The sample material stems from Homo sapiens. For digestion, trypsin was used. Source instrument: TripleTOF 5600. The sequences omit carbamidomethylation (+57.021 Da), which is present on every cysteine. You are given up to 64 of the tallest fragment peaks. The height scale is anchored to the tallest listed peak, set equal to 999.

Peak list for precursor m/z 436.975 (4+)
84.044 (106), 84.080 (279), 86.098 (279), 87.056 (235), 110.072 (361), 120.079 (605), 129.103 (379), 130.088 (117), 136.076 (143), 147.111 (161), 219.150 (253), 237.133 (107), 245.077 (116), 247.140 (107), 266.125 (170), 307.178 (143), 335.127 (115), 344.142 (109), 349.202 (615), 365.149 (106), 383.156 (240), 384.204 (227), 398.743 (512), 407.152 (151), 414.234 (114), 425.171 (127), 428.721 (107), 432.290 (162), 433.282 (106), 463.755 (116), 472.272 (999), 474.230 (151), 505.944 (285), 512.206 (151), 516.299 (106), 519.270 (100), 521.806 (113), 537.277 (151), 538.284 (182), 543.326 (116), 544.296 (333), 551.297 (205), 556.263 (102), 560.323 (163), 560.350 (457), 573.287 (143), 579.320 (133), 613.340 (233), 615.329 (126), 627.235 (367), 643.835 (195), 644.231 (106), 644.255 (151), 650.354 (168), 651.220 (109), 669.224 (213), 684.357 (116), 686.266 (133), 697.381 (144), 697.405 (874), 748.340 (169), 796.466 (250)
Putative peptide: NDTKEDVFVHQTAIK (high)
PTMs: none
Chemical formula: C76H121N21O26
Calculated mass: 1743.8792 Da
Explained intensity: 62%
Bonds covered: 11 of 14
Precursor neutral mass: 1743.871 Da
Labelled peaks:
84.044 106 imm. E-H2O
84.080 279 imm. K-NH3
86.098 279 imm. L/I
87.056 235 a1
110.072 361 imm. H
120.079 605 imm. F
129.103 379 y1-H2O
130.088 117 y1-NH3
136.076 143 unknown
147.111 161 y1
219.150 253 unknown
237.133 107 VH internal
245.077 116 ED internal
247.140 107 unknown
266.125 170 HQ internal
307.178 143 unknown
335.127 115 unknown
344.142 109 unknown
349.202 615 y6^2+
365.149 106 unknown
383.156 240 unknown
384.204 227 FVH internal
398.743 512 y7^2+
407.152 151 unknown
414.234 114 QTAI internal
425.171 127 unknown
428.721 107 unknown
432.290 162 y4
433.282 106 unknown
463.755 116 y8-NH3^2+
472.272 999 y8^2+
474.230 151 unknown
505.944 285 y13^3+
512.206 151 unknown
516.299 106 unknown
519.270 100 unknown
521.806 113 y9^2+
537.277 151 unknown
538.284 182 unknown
543.326 116 unknown
544.296 333 y14^3+
551.297 205 unknown
556.263 102 unknown
560.323 163 unknown
560.350 457 y5
573.287 143 unknown
579.320 133 y10^2+
613.340 233 unknown
615.329 126 unknown
627.235 367 unknown
643.835 195 y11^2+
644.231 106 unknown
644.255 151 unknown
650.354 168 unknown
651.220 109 unknown
669.224 213 unknown
684.357 116 unknown
686.266 133 b6-NH3
697.381 144 unknown
697.405 874 y6
748.340 169 unknown
796.466 250 y7